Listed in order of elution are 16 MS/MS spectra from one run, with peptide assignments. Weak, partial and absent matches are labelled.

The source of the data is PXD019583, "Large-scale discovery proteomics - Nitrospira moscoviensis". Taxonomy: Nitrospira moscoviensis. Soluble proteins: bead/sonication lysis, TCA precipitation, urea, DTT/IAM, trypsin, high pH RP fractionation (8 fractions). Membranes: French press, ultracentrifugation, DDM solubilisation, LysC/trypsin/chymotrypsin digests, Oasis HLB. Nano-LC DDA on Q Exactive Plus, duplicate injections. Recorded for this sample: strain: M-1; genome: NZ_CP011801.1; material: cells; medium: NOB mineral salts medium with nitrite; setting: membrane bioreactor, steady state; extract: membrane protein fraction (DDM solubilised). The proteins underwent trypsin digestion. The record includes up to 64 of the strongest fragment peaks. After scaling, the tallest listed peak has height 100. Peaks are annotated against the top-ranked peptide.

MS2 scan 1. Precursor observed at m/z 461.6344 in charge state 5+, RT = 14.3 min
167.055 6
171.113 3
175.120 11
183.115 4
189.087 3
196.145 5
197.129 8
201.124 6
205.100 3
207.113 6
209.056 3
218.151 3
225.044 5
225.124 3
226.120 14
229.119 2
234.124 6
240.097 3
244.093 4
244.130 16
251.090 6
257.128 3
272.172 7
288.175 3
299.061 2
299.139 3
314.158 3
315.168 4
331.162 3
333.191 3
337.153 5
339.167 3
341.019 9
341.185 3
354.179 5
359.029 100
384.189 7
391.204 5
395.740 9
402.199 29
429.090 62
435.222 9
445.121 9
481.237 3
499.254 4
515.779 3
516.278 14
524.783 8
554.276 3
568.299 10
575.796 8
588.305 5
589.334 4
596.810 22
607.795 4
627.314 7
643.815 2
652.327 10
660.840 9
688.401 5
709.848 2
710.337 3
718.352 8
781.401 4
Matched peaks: 175.120 = y1; 226.120 = b2-H2O; 244.130 = b2; 272.172 = y2; 288.175 = y4^2+; 314.158 = b6^2+; 331.162 = b3; 354.179 = int(PQQ); 384.189 = b4-H2O; 395.740 = y6^2+; 402.199 = b4; 481.237 = b5-H2O; 499.254 = b5; 515.779 = y8-H2O^2+; 516.278 = y8-H2O^2+ isotope; 524.783 = y8^2+; 568.299 = y9^2+; 596.810 = y10^2+; 627.314 = b6; 652.327 = y11-NH3^2+; 660.840 = y11^2+; 709.848 = y12-NH3^2+; 718.352 = y12^2+
Proposed peptide: KDSAPQQLDQGSEESKFRPR as its M+1 isotope
Certainty: probable, 95%
Next best: none close
Calculated monoisotopic mass: 2302.1302 Da
Matched intensity: 38%
Neutral mass: 2303.136 Da (M+1 peak)
Order not shown by the fragments: K1-D2, Q7-L8, S15-K16, F17-R18

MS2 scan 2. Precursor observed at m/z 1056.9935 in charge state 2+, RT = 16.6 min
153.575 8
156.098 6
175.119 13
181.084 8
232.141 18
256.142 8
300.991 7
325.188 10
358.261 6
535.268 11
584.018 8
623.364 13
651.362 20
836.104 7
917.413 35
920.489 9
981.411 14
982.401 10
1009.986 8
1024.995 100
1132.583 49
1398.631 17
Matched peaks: 175.119 = y1; 232.141 = y2; 256.142 = b2; 325.188 = int(PGAV); 535.268 = b6-NH3; 623.364 = a7; 651.362 = b7; 917.413 = y10-CH4SO; 920.489 = b10; 981.411 = y10; 1024.995 = prec-CH4SO^2+; 1132.583 = b12; 1398.631 = y15-CH4SO
Proposed peptide: [+27.9949]-RAAPGAVPTAPDGM[+15.9949]NASGSEGR
Certainty: unlikely, 35%
Next best: none close
Neutral mass: 2111.972 Da

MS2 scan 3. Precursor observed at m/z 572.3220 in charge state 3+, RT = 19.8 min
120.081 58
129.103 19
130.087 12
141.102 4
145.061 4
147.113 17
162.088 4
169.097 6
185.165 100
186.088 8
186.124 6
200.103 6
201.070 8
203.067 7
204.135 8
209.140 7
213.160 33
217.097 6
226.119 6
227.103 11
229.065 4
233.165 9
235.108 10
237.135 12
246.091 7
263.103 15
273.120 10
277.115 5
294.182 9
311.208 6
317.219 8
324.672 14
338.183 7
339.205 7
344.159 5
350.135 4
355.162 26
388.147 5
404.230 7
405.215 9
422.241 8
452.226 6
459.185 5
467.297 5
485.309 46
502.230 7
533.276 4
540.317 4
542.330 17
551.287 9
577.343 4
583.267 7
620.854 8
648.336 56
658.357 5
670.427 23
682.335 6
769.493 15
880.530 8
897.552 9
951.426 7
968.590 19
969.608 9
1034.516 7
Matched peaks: 120.081 = imm. F; 129.103 = y1-H2O; 130.087 = y1-NH3; 141.102 = int(PA-CO); 145.061 = int(SG); 147.113 = y1; 169.097 = int(PA); 185.165 = a2; 186.088 = int(GQ); 200.103 = int(QA); 203.067 = int(DS); 213.160 = b2; 226.119 = int(PAG); 235.108 = int(FD-CO); 263.103 = int(FD); 273.120 = int(SGQ); 317.219 = y3; 339.205 = int(PAGL); 344.159 = int(SGQA); 350.135 = int(FDS); 388.147 = int(DSGQ); 485.309 = y5; 540.317 = y10-NH3^2+; 577.343 = y11^2+; 620.854 = y12^2+; 670.427 = y6; 769.493 = y7; 880.530 = y8-NH3; 897.552 = y8; 968.590 = y9
Proposed peptide: VLFDSGQAQVK[+57.0215]PAGLK
Certainty: likely, 75%
Next best: none close
Neutral mass: 1713.944 Da

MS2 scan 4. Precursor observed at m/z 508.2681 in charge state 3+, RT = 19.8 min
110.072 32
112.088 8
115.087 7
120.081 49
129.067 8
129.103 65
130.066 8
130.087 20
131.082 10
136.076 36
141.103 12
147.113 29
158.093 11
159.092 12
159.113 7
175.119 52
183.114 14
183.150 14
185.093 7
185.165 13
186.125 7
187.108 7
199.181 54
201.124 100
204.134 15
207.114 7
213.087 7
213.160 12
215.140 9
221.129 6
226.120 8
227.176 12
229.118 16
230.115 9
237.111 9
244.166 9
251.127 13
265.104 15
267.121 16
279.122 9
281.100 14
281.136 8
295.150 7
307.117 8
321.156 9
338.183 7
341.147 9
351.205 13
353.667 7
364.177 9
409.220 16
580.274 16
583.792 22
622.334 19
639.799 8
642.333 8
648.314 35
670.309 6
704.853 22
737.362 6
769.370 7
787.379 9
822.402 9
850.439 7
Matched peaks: 112.088 = imm. R-NH3; 136.076 = imm. Y; 158.093 = y1-NH3; 175.119 = y1; 199.181 = a2; 227.176 = b2; 321.156 = y2-NH3; 338.183 = y2; 409.220 = y3; 583.792 = y9^2+; 622.334 = y5; 639.799 = y10-NH3^2+; 648.314 = y10^2+; 704.853 = y11^2+; 737.362 = y6; 850.439 = y7
Proposed peptide: LLEC[+57.0215]RLDNVAYR as its M+1 isotope
Certainty: confident, 99%
Next best: none close
Calculated monoisotopic mass: 1520.7769 Da
Matched intensity: 31%
Neutral mass: 1521.782 Da (M+1 peak)
Order not shown by the fragments: C4-R5, N8-V9

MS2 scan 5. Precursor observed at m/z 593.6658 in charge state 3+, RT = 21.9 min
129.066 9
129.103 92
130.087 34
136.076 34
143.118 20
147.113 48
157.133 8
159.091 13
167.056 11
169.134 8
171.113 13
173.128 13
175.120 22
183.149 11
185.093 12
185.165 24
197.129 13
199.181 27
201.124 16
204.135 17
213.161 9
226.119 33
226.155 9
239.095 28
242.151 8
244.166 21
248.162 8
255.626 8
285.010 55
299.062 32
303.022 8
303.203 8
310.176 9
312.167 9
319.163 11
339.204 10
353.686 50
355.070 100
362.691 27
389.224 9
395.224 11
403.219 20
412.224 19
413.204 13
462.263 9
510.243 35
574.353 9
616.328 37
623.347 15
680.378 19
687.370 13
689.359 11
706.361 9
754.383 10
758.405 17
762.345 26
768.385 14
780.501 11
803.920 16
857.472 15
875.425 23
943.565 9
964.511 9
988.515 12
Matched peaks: 129.103 = y1-H2O; 130.087 = y1-NH3; 147.113 = y1; 204.135 = y2; 242.151 = int(VAA); 255.626 = b4^2+; 312.167 = b5^2+; 319.163 = y3; 339.204 = int(VAAP); 353.686 = b6-H2O^2+; 362.691 = b6^2+; 403.219 = b7-H2O^2+; 412.224 = b7^2+; 413.204 = int(PSLD); 510.243 = b4; 616.328 = y6; 687.370 = y7; 706.361 = b6-H2O; 758.405 = y8; 857.472 = y9
Proposed peptide: [+27.9949]-RTSHITVVVAAPSLDGK
Certainty: likely, 80%
Next best: none close
Neutral mass: 1777.976 Da

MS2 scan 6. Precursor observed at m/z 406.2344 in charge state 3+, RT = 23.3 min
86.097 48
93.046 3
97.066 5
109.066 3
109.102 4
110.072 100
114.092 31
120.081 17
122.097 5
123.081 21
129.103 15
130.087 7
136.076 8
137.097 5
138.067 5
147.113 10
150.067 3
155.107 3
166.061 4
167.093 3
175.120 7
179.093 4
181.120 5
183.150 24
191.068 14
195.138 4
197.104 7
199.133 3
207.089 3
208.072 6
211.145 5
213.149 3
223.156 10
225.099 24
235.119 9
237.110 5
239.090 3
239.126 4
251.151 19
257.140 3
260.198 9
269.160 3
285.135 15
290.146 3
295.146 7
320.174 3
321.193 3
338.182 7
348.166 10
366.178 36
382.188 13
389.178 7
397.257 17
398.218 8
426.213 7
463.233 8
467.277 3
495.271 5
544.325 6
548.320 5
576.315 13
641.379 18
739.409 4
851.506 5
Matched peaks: 86.097 = imm. L/I; 110.072 = imm. H; 114.092 = a1; 120.081 = imm. F; 129.103 = y1-H2O; 130.087 = y1-NH3; 147.113 = y1; 183.150 = int(PL-CO); 197.104 = int(SH-CO); 199.133 = y3^2+; 207.089 = int(SH-H2O); 211.145 = int(PL); 223.156 = int(HL-CO); 225.099 = int(SH); 235.119 = int(HP); 251.151 = int(HL); 257.140 = int(FH-CO); 260.198 = y2; 285.135 = int(FH); 321.193 = y5^2+; 338.182 = a3; 348.166 = b3-H2O; 366.178 = b3; 382.188 = int(PFH); 397.257 = y3; 398.218 = int(FHL); 463.233 = b4; 495.271 = int(LPFH); 544.325 = y4; 548.320 = a5; 576.315 = b5; 641.379 = y5
Proposed peptide: [+27.9949]-ISHPLPFHLK
Certainty: likely, 80%
Next best: IS[+27.9949]HPLPFHLK - unlikely, 10%
Same sequence; the site is what is uncertain.
Neutral mass: 1215.681 Da

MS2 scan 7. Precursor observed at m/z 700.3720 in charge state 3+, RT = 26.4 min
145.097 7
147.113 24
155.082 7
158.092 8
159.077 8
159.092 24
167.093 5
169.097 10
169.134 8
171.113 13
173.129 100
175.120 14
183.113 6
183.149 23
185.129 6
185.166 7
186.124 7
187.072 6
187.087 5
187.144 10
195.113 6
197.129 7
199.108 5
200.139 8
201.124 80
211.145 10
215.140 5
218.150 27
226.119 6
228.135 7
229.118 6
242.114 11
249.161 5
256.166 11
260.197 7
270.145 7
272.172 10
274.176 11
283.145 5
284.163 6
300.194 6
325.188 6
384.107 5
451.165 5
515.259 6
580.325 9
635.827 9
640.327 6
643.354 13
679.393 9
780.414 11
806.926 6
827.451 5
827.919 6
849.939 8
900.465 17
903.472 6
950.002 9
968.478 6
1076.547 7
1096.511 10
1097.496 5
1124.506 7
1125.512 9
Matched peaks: 147.113 = y1; 173.129 = a2; 183.113 = b2-H2O; 200.139 = y2-H2O; 201.124 = b2; 218.150 = y2; 229.118 = int(LD); 300.194 = b3; 635.827 = y10^2+; 849.939 = y14^2+; 900.465 = y15^2+; 950.002 = y16^2+; 968.478 = b17-NH3^2+; 1076.547 = y9
Proposed peptide: SLVTSLLDH[+57.0215]ERIETTEAK
Certainty: unlikely, 30%
Next best: none close
Neutral mass: 2098.094 Da

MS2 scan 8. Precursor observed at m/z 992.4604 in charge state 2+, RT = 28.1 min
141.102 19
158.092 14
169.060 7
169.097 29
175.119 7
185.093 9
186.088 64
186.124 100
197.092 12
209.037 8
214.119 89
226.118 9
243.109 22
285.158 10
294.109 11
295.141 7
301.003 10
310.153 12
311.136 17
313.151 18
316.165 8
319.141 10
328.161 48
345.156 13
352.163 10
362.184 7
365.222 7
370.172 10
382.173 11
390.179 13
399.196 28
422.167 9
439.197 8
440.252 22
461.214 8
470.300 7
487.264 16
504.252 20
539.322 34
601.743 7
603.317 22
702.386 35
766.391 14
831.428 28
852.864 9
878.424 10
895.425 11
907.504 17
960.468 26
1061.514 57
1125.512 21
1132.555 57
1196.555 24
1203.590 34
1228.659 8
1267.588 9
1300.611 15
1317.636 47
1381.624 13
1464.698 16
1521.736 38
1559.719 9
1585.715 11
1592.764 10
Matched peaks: 186.124 = a2; 197.092 = b2-NH3; 214.119 = b2; 243.109 = int(NAG); 285.158 = int(VNA); 310.153 = b3-H2O; 311.136 = b3-NH3; 319.141 = int(GFN); 328.161 = b3; 382.173 = b4-NH3; 390.179 = int(NAGF); 399.196 = b4; 439.197 = b5-NH3; 440.252 = y4-CH4SO; 504.252 = y4; 539.322 = y5-CH4SO; 603.317 = y5; 702.386 = y6-CH4SO; 766.391 = y6; 831.428 = y7-CH4SO; 895.425 = y7; 960.468 = b10; 1061.514 = y9-CH4SO; 1125.512 = y9; 1132.555 = y10-CH4SO; 1196.555 = y10; 1203.590 = y11-CH4SO; 1267.588 = y11; 1317.636 = y12-CH4SO; 1381.624 = b13; 1464.698 = y13-CH4SO; 1585.715 = y14; 1592.764 = y15-CH4SO
Proposed peptide: NVNAGFNAATEEYVD[-18.0106]M[+15.9949]IK
Certainty: probable, 90%
Next best: none close
Calculated monoisotopic mass: 1982.9044 Da
Precursor error: +0.9 ppm
Matched intensity: 68%
Neutral mass: 1982.906 Da
Order not shown by the fragments: N1-V2, G5-N7, D15-K18

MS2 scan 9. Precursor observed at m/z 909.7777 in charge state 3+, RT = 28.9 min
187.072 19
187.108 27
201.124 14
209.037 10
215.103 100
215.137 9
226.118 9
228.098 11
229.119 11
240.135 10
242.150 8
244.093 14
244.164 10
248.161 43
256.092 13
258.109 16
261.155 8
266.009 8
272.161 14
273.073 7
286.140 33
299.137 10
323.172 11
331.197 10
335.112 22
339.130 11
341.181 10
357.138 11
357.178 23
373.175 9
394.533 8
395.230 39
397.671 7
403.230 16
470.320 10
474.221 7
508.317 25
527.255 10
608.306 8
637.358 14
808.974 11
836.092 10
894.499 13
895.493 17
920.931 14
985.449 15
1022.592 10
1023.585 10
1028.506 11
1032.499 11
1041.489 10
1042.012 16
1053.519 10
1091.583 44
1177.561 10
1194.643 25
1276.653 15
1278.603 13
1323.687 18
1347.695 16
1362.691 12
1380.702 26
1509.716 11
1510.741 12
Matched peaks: 187.072 = int(DA); 187.108 = a2; 201.124 = int(TV); 215.103 = b2; 229.119 = int(VE); 244.093 = int(GEG); 248.161 = y2; 272.161 = int(TGL); 286.140 = b3; 373.175 = b4; 395.230 = y3; 474.221 = b5; 508.317 = y4; 637.358 = y5; 894.499 = y8; 920.931 = y17^2+; 985.449 = y18^2+; 1022.592 = y9; 1177.561 = y22^2+; 1194.643 = y11; 1323.687 = y12; 1362.691 = y13-H2O; 1380.702 = y13
Proposed peptide: VDASTGLLESDQ[+0.9840]EGEGDKGTVELFTK as its M+1 isotope
Certainty: possible, 50%
Next best: VDASTGLLESDQEGEGDKGTVELFTK as its M+2 isotope - possible, 40%
Either deamidation, or the instrument picked a heavier isotope.
Neutral mass: 2726.311 Da (M+1 peak)

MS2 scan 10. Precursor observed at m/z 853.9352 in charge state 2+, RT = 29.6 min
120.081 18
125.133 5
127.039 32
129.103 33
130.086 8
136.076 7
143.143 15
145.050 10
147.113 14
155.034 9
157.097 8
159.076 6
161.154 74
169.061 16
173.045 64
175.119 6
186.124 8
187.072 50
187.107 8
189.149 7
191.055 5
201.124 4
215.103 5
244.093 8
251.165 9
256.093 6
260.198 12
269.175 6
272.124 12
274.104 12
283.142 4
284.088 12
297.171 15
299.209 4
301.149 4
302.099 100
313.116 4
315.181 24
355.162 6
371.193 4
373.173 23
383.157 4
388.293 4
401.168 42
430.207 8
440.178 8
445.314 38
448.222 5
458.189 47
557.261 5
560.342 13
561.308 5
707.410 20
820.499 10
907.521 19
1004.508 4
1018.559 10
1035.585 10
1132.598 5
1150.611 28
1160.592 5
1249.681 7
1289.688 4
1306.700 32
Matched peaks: 120.081 = imm. F; 129.103 = y1-H2O; 130.086 = y1-NH3; 147.113 = y1; 157.097 = int(VG); 159.076 = a2; 169.061 = b2-H2O; 186.124 = int(GK); 187.072 = b2; 187.107 = int(DV-CO); 201.124 = int(SL); 215.103 = int(DV); 244.093 = int(DQ); 260.198 = y2; 272.124 = int(DVG); 274.104 = a3; 284.088 = b3-H2O; 299.209 = int(GKL); 301.149 = int(DGK); 302.099 = b3; 371.193 = int(DVGV); 373.173 = a4; 383.157 = b4-H2O; 388.293 = y3; 401.168 = b4; 440.178 = b5-H2O; 445.314 = y4; 448.222 = int(FDGK); 458.189 = b5; 557.261 = b6; 560.342 = y5; 707.410 = y6; 820.499 = y7; 907.521 = y8; 1018.559 = y9-NH3; 1035.585 = y9; 1132.598 = y10-H2O; 1150.611 = y10; 1249.681 = y11; 1306.700 = y12
Proposed peptide: [+27.9949]-SADVGVDQSLFDGKLK
Certainty: probable, 90%
Next best: none close
Calculated monoisotopic mass: 1705.8523 Da
Precursor error: +2.1 ppm
Matched intensity: 67%
Neutral mass: 1705.856 Da
Order not shown by the fragments: S1-A2

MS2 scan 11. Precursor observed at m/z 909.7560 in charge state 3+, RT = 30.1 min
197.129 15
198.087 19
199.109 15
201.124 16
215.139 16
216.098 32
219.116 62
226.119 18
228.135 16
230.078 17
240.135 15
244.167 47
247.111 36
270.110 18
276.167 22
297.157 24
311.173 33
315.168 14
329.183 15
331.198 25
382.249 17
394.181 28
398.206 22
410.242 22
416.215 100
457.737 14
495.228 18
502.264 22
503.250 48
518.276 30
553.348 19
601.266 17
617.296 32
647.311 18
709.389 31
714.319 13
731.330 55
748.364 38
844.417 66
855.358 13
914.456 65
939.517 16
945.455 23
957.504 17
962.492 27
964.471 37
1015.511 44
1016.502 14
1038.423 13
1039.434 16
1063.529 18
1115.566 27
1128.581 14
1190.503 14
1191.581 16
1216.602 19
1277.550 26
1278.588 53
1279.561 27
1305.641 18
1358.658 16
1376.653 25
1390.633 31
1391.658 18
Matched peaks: 198.087 = int(GGT-H2O); 216.098 = int(GGT); 276.167 = y2; 311.173 = int(ISQ-H2O); 329.183 = int(ISQ); 416.215 = int(ISQS); 647.311 = y6; 731.330 = y7-NH3; 748.364 = y7; 844.417 = y8-NH3; 962.492 = y9; 1015.511 = y10-H2O; 1016.502 = y10-NH3; 1305.641 = y14; 1358.658 = y15-H2O
Proposed peptide: MDFDN[+0.9840]QIISQSAAGGTGATLTNAGETR
Certainty: possible, 45%
Next best: MDFDNQIISQSAAGGTGATLTNAGETR as its M+1 isotope - unlikely, 15%; MDFDNQ[+0.9840]IISQSAAGGTGATLTNAGETR - unlikely, 15%; MDFDNQIISQ[+0.9840]SAAGGTGATLTNAGETR - unlikely, 10%
Either deamidation, or the instrument picked a heavier isotope.
Neutral mass: 2726.246 Da

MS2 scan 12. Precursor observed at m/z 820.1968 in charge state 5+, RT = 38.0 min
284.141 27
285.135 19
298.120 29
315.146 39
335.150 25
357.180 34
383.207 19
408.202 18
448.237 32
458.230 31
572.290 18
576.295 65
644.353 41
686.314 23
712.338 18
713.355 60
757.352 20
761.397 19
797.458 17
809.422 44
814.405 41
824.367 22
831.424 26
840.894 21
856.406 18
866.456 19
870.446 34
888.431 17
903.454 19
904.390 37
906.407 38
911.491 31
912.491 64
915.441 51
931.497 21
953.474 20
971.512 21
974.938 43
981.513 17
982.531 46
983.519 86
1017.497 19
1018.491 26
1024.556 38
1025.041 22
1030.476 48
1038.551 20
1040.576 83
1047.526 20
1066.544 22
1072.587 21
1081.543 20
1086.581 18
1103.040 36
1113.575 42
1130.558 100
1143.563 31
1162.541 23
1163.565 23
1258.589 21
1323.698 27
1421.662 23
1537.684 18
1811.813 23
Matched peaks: 335.150 = y2; 357.180 = y5^2+; 383.207 = int(PVW); 448.237 = y3; 458.230 = y7^2+; 572.290 = y9^2+; 576.295 = y4; 713.355 = y5; 814.405 = y6; 824.367 = y19^3+; 906.407 = y14^2+; 911.491 = b8; 912.491 = b8 isotope; 915.441 = y7; 974.938 = y15^2+; 982.531 = b9; 1030.476 = y8; 1113.575 = b10; 1143.563 = y9; 1162.541 = y18^2+; 1258.589 = y10; 1421.662 = y11; 1811.813 = y14
Proposed peptide: LLNGREIDAMPVWQM[+15.9949]YLVHFQDYDLDTTHQIC[+57.0215]R as its M+3 isotope
Certainty: possible, 60%
Next best: LLN[+0.9840]GREIDAMPVWQM[+15.9949]YLVHFQDYDLDTTHQIC[+57.0215]R as its M+2 isotope - unlikely, 30%
Either deamidation, or the instrument picked a heavier isotope.
Neutral mass: 4095.948 Da (M+3 peak)

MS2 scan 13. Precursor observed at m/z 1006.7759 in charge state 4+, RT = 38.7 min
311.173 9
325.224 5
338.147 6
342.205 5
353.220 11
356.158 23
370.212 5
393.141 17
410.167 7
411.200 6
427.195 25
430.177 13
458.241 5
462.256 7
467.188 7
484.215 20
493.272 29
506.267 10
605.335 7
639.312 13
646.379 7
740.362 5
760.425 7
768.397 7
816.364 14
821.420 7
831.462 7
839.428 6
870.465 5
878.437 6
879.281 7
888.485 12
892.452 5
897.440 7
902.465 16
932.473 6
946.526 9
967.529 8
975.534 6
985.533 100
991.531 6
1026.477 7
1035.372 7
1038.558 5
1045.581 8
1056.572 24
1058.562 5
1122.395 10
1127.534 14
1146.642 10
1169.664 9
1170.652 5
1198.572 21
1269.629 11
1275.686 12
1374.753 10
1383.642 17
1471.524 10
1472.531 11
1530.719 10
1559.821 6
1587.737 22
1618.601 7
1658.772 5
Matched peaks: 311.173 = int(PNV); 342.205 = b3; 370.212 = int(LGAQ); 411.200 = int(PGANA); 458.241 = int(PNVF); 462.256 = y4; 493.272 = y10^2+; 646.379 = y6; 760.425 = y7; 831.462 = y8; 870.465 = y9-H2O; 888.485 = y9; 967.529 = y10-H2O; 985.533 = y10; 1038.558 = y11-H2O; 1056.572 = y11; 1169.664 = y12
Proposed peptide: VELGAQSYVM[+15.9949]EGRWN[+0.9840]GKPNVFLITFLAPGANALDTVK as its M+1 isotope
Certainty: likely, 70%
Next best: VELGAQSYVM[+15.9949]EGRWNGKPN[+0.9840]VFLITFLAPGANALDTVK as its M+1 isotope - unlikely, 15%
Neutral mass: 4023.074 Da (M+1 peak)

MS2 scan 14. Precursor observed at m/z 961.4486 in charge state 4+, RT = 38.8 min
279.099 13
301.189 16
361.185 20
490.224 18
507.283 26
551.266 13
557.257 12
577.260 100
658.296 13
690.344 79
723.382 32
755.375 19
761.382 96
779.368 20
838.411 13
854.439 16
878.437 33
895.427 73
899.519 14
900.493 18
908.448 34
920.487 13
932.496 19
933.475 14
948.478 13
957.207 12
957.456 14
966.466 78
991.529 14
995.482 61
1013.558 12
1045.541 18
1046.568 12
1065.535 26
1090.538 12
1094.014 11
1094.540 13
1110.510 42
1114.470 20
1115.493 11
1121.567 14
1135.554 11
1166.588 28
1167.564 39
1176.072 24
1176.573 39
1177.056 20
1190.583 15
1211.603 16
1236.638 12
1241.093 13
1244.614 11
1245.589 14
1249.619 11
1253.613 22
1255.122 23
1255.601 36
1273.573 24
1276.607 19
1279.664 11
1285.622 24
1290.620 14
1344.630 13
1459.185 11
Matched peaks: 279.099 = int(YD); 361.185 = y3; 490.224 = y4; 577.260 = y5; 690.344 = y6; 761.382 = y7; 908.448 = y8; 957.207 = prec-NH3^4+; 957.456 = prec-NH3^4+ isotope; 995.482 = y9; 1094.014 = b20-H2O^2+; 1110.510 = y10; 1114.470 = b9-H2O; 1167.564 = b21-H2O^2+; 1176.072 = y21^2+; 1176.573 = b21^2+; 1211.603 = y22^2+; 1241.093 = b22-H2O^2+; 1255.122 = y23^2+; 1273.573 = y11; 1276.607 = b23-H2O^2+; 1285.622 = b23^2+; 1290.620 = y24^2+; 1344.630 = y12; 1459.185 = b26-H2O^2+
Proposed peptide: QM[+15.9949]EEIRAEQ[+0.9840]MASATAGLRDVFFAYDSFAISEEGR
Certainty: unlikely, 10%
Next best: QM[+15.9949]EEIR[+0.9840]AEQMASATAGLRDVFFAYDSFAISEEGR - unlikely, 10%; QMEEIR[+0.9840]AEQM[+15.9949]ASATAGLRDVFFAYDSFAISEEGR - unlikely, 5%; Q[+0.9840]M[+15.9949]EEIRAEQMASATAGLRDVFFAYDSFAISEEGR - unlikely, 5%
Same sequence; the site is what is uncertain.
Neutral mass: 3841.765 Da

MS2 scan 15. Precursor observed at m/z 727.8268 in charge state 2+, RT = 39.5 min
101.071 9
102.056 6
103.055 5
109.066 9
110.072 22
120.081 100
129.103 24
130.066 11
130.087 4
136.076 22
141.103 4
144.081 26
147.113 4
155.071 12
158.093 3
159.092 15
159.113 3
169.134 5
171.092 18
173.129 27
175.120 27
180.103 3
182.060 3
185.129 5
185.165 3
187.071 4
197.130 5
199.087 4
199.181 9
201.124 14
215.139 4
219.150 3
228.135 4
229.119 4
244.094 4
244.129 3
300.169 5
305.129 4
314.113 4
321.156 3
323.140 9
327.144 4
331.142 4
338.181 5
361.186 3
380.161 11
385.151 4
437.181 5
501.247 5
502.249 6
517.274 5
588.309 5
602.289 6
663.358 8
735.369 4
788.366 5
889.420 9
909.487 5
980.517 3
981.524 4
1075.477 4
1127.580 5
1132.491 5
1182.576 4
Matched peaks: 102.056 = imm. E; 120.081 = imm. F; 136.076 = imm. Y; 158.093 = y1-NH3; 159.092 = imm. W; 175.120 = y1; 187.071 = int(GE); 244.094 = int(GGE); 305.129 = b2-H2O; 321.156 = y2-NH3; 323.140 = b2; 338.181 = y2; 380.161 = b3; 437.181 = b4; 501.247 = y3; 602.289 = y4; 788.366 = y5; 889.420 = y6; 1075.477 = y8; 1132.491 = y9
Proposed peptide: [+27.9949]-FFGGETWTYYR
Certainty: probable, 85%
Next best: none close
Calculated monoisotopic mass: 1453.6303 Da
Precursor error: +6.0 ppm
Matched intensity: 44%
Neutral mass: 1453.639 Da
Order not shown by the fragments: F1-F2

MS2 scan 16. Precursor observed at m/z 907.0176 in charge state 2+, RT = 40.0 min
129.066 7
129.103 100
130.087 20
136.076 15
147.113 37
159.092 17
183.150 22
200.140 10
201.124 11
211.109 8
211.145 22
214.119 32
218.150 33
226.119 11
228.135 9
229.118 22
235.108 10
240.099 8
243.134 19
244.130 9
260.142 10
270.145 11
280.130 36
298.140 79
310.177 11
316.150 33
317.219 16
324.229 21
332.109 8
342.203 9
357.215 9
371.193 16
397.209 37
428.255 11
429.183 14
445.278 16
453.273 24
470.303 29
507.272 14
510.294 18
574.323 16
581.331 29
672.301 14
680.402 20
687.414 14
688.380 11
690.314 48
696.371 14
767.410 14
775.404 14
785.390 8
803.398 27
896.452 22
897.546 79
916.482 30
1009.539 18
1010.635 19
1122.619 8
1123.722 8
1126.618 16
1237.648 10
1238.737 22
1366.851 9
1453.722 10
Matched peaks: 129.103 = y1-H2O; 130.087 = y1-NH3; 147.113 = y1; 183.150 = int(LP-CO); 200.140 = y2-H2O; 201.124 = a2; 211.109 = b2-H2O; 211.145 = int(LP); 218.150 = y2; 228.135 = int(QV); 229.118 = b2; 243.134 = int(LE); 244.130 = int(KD); 260.142 = int(MK); 298.140 = b3-H2O; 316.150 = b3; 317.219 = y3; 324.229 = int(LLP); 342.203 = int(DLL); 357.215 = int(KDL); 371.193 = int(LEQ); 428.255 = y4-NH3; 429.183 = b4-H2O; 445.278 = y4; 453.273 = int(PILE); 507.272 = b9^2+; 574.323 = y5; 581.331 = int(PILEQ); 672.301 = b6-H2O; 680.402 = int(PILEQV); 690.314 = b6; 775.404 = a7; 785.390 = b7-H2O; 803.398 = b7; 897.546 = y8; 916.482 = b8; 1010.635 = y9; 1123.722 = y10; 1126.618 = b10; 1238.737 = y11
Proposed peptide: [+27.9949]-ISSMKDLLPILEQVAK
Certainty: probable, 90%
Next best: none close
Calculated monoisotopic mass: 1812.0067 Da
Precursor error: +7.7 ppm
Matched intensity: 71%
Neutral mass: 1812.021 Da
Order not shown by the fragments: I1-S2, M4-K5